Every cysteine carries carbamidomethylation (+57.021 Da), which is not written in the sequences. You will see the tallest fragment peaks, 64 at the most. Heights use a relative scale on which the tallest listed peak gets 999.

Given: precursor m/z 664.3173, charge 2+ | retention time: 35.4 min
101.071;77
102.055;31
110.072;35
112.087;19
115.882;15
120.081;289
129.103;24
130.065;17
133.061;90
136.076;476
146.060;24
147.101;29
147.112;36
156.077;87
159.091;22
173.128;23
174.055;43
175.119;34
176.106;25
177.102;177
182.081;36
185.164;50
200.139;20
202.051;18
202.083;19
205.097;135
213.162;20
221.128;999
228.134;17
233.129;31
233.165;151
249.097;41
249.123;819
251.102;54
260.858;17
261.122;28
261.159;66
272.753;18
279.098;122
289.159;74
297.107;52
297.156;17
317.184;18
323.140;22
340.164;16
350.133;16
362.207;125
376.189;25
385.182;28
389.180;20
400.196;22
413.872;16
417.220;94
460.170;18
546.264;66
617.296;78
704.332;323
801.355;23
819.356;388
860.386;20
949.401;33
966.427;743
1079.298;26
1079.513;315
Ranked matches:
1. TFIFDSAEQGGR | almost certain, 99%
Modified residues: none
Elemental formula: C58H86N16O20
Monoisotopic mass: 1326.6204 Da
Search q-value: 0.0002
Specificity: one end was not made by the enzyme
Peak assignments:
Q immonium: 101.07
E immonium: 102.06
R-NH3 immonium: 112.09
F immonium: 120.08
y(1): 175.12
a(2): 221.13
int. FI-CO: 233.17
b(2): 249.12
int. FI: 261.16
y(3): 289.16
int. FDS: 350.13
b(3): 362.21
int. IFD: 376.19
y(4)-NH3: 400.20
y(4): 417.22
y(5): 546.26
y(6): 617.30
y(7): 704.33
y(8)-H2O: 801.36
y(8): 819.36
y(9)-NH3: 949.40
y(9): 966.43
y(10): 1079.51

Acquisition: Protease: trypsin. Mass spectrometer: Q Exactive HF. Fragmentation method: HCD.